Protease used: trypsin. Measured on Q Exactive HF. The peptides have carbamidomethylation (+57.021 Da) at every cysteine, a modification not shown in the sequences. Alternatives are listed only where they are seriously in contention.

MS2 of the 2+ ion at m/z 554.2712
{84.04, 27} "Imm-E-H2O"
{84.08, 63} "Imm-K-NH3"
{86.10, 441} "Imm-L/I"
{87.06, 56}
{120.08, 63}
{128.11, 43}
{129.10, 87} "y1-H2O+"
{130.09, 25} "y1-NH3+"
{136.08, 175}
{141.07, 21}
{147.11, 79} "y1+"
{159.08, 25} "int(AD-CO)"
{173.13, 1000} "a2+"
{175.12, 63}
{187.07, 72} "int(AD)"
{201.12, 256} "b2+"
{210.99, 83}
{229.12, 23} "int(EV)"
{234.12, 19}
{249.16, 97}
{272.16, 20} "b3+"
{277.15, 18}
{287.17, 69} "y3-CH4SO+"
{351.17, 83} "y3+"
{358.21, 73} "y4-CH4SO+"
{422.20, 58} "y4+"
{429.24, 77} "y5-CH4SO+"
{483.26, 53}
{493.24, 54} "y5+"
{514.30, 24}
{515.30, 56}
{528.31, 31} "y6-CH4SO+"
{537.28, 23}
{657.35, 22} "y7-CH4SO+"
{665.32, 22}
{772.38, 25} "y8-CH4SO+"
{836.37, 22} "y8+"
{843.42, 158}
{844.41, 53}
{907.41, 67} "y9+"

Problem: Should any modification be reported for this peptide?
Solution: Yes. To report: oxidation on M10.

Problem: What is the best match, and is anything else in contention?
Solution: SIADEVAAGM(ox)K
Assignment confidence: high, 99%
Runners-up: -

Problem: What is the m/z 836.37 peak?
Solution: m/z 836.37 is identified as y8+, representing the last 8 residues (DEVAAGMK), charge 1+.

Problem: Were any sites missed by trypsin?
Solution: No site was missed.

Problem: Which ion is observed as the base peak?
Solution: Peak m/z 173.13 -> a2+: the first 2 residues (SI), charge 1+, minus CO.

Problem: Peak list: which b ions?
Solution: b2 and b3.